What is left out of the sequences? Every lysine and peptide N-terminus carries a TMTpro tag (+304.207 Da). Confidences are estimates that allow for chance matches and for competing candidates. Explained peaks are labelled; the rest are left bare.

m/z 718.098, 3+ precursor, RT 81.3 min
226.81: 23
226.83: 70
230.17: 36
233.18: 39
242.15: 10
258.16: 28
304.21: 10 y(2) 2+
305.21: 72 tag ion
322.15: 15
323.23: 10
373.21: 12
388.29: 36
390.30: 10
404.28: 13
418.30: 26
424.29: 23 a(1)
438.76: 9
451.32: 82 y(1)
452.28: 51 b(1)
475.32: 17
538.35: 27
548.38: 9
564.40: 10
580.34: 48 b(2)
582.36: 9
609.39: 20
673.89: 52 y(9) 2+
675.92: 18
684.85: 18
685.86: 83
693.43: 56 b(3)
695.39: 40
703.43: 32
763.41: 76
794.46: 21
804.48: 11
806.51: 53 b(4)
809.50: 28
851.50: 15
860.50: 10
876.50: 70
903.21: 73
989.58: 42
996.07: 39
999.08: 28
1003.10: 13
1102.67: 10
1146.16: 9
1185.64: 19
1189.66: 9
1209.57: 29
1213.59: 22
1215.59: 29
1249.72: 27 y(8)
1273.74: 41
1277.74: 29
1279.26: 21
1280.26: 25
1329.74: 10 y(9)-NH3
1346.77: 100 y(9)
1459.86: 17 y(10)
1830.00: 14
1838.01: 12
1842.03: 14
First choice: FQILPPGIYPDRK
Confidence: 99%
Molecular formula: C90[13C]14H164N20[15N]4O24 | Share of listed intensity explained: 31% | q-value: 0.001

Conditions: Protein cleavage by trypsin. Acquired on Orbitrap Fusion Lumos.